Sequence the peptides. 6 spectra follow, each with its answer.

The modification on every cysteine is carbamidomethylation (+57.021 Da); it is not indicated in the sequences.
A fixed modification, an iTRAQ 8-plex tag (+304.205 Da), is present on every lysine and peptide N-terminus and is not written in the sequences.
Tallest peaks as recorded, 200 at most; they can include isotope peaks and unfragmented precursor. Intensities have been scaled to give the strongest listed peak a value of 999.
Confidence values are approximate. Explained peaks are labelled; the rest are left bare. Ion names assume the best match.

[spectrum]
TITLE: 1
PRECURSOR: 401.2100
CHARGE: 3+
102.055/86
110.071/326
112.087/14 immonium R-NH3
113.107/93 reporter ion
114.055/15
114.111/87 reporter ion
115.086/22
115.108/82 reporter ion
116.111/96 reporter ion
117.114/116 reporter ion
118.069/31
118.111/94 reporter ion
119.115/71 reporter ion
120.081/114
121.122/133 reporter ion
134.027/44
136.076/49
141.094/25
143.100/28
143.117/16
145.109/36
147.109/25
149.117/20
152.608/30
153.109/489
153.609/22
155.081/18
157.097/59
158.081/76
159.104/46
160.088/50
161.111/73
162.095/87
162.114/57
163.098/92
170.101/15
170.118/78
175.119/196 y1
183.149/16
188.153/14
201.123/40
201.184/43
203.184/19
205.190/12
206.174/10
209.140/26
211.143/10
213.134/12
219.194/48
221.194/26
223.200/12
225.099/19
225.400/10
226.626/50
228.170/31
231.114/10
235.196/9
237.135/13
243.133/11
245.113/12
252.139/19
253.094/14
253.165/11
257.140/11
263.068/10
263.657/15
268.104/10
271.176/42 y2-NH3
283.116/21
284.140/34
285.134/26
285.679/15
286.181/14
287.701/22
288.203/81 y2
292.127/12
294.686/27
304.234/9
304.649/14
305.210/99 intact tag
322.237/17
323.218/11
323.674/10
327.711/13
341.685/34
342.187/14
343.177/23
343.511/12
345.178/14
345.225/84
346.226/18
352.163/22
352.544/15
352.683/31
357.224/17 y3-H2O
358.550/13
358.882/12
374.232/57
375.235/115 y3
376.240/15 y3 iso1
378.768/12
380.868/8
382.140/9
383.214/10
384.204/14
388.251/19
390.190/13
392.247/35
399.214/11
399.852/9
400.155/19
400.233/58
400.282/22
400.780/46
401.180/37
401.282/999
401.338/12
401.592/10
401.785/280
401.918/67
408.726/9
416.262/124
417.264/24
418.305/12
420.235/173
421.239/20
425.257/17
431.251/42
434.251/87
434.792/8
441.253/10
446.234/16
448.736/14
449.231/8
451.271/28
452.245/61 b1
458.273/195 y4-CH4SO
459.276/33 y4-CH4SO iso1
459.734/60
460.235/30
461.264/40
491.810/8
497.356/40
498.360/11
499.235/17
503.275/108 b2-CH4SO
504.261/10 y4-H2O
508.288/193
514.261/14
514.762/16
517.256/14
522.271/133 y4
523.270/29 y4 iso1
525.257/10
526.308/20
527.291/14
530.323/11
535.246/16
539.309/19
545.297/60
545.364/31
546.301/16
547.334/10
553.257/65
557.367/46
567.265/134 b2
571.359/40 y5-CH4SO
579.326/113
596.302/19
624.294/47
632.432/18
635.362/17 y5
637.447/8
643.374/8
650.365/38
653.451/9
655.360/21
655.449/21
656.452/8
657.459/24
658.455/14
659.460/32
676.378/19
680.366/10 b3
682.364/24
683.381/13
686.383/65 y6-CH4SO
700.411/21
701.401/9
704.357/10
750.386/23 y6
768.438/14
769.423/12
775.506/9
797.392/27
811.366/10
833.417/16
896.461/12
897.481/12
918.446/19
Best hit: M[+15.9949]DLM[+15.9949]SLR (good)

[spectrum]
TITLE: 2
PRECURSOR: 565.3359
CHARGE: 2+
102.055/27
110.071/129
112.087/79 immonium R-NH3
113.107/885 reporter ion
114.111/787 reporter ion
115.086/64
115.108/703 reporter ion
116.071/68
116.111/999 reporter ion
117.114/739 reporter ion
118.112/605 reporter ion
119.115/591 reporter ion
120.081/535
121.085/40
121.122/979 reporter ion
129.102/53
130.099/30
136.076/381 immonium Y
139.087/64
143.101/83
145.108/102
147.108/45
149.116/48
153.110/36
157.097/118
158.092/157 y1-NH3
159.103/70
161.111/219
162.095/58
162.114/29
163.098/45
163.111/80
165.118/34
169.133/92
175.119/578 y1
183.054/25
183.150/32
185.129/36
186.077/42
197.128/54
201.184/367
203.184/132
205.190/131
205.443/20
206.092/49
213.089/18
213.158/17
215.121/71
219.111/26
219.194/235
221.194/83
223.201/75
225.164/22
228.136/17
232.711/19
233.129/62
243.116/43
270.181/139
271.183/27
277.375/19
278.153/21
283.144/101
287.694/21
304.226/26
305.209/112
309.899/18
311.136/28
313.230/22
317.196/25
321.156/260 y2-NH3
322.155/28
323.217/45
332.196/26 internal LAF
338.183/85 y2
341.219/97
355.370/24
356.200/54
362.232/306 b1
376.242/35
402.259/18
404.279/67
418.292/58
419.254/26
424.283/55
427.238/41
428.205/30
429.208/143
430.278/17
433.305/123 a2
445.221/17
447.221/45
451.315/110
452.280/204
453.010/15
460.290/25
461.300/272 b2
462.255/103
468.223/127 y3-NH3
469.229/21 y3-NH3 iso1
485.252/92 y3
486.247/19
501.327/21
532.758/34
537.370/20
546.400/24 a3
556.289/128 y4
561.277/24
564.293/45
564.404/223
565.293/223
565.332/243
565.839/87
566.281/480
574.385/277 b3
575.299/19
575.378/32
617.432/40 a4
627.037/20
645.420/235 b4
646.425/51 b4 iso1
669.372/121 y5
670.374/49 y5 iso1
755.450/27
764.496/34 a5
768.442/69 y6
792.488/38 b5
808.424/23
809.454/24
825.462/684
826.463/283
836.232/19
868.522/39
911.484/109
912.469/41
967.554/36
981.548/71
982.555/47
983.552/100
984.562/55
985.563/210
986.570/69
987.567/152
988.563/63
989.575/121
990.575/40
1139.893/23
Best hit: GVLAFYR (firm)

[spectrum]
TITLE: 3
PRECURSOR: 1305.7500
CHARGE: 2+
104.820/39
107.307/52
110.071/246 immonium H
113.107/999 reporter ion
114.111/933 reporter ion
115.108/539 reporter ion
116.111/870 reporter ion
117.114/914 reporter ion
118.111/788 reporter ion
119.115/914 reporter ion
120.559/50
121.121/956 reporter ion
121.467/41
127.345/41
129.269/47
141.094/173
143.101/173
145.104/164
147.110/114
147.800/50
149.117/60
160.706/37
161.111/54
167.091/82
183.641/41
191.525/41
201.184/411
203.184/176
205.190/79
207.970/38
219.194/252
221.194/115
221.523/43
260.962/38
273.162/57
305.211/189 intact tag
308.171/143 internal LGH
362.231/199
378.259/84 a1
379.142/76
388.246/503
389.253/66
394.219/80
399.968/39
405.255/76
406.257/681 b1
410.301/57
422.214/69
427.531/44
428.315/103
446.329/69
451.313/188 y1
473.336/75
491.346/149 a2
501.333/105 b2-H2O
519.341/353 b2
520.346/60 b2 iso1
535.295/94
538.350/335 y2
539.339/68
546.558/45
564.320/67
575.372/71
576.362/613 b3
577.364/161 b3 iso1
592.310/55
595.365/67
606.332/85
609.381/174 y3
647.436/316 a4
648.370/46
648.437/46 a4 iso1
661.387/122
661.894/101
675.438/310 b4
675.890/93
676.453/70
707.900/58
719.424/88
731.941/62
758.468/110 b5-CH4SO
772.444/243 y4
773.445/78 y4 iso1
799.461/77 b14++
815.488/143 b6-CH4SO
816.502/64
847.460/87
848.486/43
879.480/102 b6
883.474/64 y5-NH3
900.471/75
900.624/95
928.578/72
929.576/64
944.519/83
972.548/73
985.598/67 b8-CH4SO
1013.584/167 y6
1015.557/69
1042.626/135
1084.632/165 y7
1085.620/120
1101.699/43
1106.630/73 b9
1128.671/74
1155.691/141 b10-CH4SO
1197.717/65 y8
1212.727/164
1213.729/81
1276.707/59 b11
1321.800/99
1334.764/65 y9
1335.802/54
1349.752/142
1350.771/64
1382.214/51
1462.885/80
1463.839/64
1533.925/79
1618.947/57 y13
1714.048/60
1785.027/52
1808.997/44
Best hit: TIGVM[+15.9949]GIGGLGHLALQYASK (firm)

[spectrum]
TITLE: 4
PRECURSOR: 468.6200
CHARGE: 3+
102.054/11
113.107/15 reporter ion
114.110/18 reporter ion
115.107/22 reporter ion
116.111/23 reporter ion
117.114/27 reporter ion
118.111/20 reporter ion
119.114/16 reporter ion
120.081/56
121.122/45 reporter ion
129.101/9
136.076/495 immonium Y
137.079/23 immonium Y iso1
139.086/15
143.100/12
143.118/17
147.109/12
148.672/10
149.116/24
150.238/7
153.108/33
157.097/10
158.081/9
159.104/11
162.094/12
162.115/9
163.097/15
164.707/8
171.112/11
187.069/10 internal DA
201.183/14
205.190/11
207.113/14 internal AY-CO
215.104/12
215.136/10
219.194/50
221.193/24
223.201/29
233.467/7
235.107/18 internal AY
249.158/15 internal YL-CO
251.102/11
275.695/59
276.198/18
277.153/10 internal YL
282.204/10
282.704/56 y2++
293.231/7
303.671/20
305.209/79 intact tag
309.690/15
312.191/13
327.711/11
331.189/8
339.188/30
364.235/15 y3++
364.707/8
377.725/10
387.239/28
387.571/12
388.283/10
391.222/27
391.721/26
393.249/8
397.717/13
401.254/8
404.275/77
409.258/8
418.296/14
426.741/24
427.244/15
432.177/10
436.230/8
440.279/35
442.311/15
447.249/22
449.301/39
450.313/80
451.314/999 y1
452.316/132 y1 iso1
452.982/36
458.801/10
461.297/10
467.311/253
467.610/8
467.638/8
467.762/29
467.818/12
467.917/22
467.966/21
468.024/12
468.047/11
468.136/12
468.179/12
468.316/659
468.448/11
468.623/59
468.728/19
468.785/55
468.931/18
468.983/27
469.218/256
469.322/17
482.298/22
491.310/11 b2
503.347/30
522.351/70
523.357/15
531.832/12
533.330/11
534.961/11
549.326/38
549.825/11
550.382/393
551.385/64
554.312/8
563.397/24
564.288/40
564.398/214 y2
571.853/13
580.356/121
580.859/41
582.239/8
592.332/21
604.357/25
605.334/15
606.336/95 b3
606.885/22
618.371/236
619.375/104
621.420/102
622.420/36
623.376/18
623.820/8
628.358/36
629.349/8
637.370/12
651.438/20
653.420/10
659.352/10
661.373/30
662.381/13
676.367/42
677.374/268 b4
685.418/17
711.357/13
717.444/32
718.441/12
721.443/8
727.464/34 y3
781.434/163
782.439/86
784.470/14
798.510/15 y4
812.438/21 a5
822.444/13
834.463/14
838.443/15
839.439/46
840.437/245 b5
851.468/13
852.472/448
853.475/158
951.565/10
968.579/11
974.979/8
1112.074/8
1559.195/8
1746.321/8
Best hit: SVDAYLK (good)

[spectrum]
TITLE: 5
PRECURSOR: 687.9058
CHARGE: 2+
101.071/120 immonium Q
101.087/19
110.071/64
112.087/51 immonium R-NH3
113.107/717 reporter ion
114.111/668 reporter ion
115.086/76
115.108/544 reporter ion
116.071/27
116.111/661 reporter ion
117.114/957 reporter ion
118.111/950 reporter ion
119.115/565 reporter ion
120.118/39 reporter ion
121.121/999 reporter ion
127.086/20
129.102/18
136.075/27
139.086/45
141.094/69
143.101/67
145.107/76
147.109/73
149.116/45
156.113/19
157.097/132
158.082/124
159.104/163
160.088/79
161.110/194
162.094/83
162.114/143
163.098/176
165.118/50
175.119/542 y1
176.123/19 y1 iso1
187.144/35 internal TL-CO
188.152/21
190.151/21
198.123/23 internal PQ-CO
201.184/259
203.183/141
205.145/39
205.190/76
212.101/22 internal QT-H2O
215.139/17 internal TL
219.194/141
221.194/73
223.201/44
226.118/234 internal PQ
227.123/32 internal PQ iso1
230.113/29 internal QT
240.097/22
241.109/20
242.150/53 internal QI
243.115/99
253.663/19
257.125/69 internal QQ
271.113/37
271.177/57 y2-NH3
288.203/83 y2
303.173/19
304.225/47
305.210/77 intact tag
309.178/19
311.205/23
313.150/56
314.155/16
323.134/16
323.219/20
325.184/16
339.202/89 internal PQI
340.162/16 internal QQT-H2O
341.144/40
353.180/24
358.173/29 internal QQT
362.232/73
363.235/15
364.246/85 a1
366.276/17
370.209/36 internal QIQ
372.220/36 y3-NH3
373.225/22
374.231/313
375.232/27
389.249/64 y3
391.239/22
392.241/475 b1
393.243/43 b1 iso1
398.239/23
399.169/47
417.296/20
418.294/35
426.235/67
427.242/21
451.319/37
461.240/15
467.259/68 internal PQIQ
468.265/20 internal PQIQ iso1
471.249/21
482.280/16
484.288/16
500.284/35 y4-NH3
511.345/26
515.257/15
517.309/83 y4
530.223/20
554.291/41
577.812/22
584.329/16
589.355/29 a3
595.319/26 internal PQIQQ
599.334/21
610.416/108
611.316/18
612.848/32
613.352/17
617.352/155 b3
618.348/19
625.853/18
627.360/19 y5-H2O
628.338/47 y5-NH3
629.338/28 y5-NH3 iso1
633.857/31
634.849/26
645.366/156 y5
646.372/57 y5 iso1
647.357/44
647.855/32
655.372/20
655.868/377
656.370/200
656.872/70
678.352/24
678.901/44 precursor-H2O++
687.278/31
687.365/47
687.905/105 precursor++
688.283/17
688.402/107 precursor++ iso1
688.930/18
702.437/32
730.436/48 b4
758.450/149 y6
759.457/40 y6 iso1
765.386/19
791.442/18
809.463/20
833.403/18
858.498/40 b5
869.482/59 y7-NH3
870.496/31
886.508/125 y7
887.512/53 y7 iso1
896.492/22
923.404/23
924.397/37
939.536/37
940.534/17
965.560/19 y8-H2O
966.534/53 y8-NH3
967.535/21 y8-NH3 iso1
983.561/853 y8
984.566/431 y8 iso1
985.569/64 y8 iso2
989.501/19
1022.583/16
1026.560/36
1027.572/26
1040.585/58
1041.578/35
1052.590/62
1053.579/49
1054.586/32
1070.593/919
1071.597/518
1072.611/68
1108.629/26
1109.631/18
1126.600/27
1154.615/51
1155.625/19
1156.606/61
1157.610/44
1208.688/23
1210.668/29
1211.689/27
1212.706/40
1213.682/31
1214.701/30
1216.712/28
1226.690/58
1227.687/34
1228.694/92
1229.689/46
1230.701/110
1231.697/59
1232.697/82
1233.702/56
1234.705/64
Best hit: SPQIQQTLR (firm)

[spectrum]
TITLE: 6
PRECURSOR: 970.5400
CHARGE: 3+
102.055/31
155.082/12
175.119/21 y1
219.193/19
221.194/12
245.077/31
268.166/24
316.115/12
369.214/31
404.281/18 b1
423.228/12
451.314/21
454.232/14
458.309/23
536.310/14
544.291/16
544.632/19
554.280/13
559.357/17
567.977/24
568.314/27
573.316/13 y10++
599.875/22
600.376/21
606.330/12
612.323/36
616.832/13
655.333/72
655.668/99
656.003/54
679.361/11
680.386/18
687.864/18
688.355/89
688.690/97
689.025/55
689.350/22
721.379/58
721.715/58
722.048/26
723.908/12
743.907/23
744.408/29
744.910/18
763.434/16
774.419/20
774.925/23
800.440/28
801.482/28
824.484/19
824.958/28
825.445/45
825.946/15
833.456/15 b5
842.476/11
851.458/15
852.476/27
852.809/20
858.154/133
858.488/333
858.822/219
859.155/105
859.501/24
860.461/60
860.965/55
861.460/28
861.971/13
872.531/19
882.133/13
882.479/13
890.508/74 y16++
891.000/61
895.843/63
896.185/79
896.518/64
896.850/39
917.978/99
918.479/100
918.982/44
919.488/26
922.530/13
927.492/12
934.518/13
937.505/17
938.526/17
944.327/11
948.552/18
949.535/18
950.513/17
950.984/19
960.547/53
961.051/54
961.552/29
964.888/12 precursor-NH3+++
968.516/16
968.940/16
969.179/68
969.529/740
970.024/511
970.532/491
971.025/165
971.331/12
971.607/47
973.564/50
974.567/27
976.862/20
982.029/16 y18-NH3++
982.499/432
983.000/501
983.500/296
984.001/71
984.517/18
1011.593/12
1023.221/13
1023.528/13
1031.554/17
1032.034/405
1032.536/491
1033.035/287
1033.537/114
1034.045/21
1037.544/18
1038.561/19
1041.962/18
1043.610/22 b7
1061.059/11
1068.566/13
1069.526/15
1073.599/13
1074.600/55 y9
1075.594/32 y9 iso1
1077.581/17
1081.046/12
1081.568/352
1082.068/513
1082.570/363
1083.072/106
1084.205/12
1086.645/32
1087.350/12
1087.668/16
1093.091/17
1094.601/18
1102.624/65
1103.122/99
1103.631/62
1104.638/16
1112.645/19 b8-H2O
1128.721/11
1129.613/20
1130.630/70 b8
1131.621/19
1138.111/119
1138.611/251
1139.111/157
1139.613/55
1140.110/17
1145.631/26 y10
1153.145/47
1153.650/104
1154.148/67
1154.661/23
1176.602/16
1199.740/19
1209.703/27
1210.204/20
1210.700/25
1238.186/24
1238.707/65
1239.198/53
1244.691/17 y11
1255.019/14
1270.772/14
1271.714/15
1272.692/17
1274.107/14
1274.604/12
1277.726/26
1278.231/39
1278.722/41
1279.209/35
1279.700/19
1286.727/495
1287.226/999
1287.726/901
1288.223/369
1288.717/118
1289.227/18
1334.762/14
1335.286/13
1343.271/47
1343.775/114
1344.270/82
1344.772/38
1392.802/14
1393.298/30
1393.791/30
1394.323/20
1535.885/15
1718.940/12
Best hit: VIDSNPLSPPDLIVAPFLLSDINR (good)

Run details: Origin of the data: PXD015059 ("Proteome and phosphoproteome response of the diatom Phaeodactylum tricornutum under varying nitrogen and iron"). The material is from Phaeodactylum tricornutum. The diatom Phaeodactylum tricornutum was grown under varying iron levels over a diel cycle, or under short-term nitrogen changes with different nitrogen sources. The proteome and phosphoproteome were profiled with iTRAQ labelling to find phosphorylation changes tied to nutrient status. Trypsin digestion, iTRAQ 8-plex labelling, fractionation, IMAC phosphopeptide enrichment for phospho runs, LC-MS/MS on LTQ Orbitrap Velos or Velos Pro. Enzymatic digestion was performed using trypsin. Recorded on LTQ Orbitrap Velos.